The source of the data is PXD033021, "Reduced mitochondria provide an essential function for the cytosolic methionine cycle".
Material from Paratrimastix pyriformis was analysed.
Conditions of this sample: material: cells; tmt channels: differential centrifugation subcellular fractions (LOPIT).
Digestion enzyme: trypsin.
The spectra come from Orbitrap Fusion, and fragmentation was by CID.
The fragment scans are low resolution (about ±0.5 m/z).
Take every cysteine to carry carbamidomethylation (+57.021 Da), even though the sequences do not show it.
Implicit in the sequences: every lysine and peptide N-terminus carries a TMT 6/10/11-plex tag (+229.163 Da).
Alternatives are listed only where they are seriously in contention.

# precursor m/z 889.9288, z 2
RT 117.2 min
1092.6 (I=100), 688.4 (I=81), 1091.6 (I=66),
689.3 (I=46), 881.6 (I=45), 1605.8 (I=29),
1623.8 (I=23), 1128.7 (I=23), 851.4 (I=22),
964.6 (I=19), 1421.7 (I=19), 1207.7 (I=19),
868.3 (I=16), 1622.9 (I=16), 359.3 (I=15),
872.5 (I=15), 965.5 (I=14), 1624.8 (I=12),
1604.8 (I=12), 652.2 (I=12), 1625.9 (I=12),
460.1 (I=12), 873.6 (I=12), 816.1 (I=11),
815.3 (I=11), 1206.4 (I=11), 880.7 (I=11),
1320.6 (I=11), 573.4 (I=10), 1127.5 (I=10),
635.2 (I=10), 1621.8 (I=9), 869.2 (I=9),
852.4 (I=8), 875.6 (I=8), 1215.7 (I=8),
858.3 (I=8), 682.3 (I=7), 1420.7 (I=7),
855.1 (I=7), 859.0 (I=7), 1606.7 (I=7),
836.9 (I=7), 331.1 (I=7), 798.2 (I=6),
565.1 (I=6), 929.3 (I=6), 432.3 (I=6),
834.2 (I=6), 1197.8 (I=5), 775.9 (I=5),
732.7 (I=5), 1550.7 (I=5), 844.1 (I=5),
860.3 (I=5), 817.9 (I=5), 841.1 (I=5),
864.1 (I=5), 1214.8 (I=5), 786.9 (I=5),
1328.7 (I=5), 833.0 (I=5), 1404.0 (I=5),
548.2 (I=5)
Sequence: ETLDYLYSMGSDR
Estimated confidence: secure
Modifications: only the fixed ones | Precursor error: +2.0 ppm | Share of listed intensity explained: 45% | Bonds covered: 9 of 12 | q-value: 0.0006 | Source protein: Nucleolar protein 10 (PAPYR_9278, A0ABQ8UDI8) | Protein's organism: Paratrimastix pyriformis | Order taken from the database: M9-D12
Peaks accounted for:
1092.6 (I=100) n/a, 688.4 (I=81) b4, 1091.6 (I=66) y9,
689.3 (I=46) b4 isotope, 881.6 (I=45) n/a, 1605.8 (I=29) n/a,
1623.8 (I=23) n/a, 1128.7 (I=23) n/a, 851.4 (I=22) b5,
964.6 (I=19) b6, 1421.7 (I=19) n/a, 1207.7 (I=19) n/a,
868.3 (I=16) n/a, 1622.9 (I=16) n/a, 359.3 (I=15) b1,
872.5 (I=15) n/a, 965.5 (I=14) b6 isotope, 1624.8 (I=12) n/a,
1604.8 (I=12) b12, 652.2 (I=12) y6, 1625.9 (I=12) n/a,
460.1 (I=12) b2, 873.6 (I=12) n/a, 816.1 (I=11) n/a,
815.3 (I=11) y7, 1206.4 (I=11) y10, 880.7 (I=11) prec-H2O++,
1320.6 (I=11) n/a, 573.4 (I=10) b3, 1127.5 (I=10) b7,
635.2 (I=10) y6-NH3, 1621.8 (I=9) n/a, 869.2 (I=9) n/a,
852.4 (I=8) b5 isotope, 875.6 (I=8) n/a, 1215.7 (I=8) n/a,
858.3 (I=8) n/a, 682.3 (I=7) n/a, 1420.7 (I=7) y12,
855.1 (I=7) n/a, 859.0 (I=7) n/a, 1606.7 (I=7) n/a,
836.9 (I=7) n/a, 331.1 (I=7) a1, 798.2 (I=6) y7-NH3,
565.1 (I=6) y5, 929.3 (I=6) n/a, 432.3 (I=6) a2,
834.2 (I=6) n/a, 1197.8 (I=5) n/a, 775.9 (I=5) n/a,
732.7 (I=5) n/a, 1550.7 (I=5) n/a, 844.1 (I=5) n/a,
860.3 (I=5) n/a, 817.9 (I=5) n/a, 841.1 (I=5) n/a,
864.1 (I=5) n/a, 1214.8 (I=5) b8, 786.9 (I=5) n/a,
1328.7 (I=5) b9-NH3, 833.0 (I=5) n/a, 1404.0 (I=5) n/a,
548.2 (I=5) y5-NH3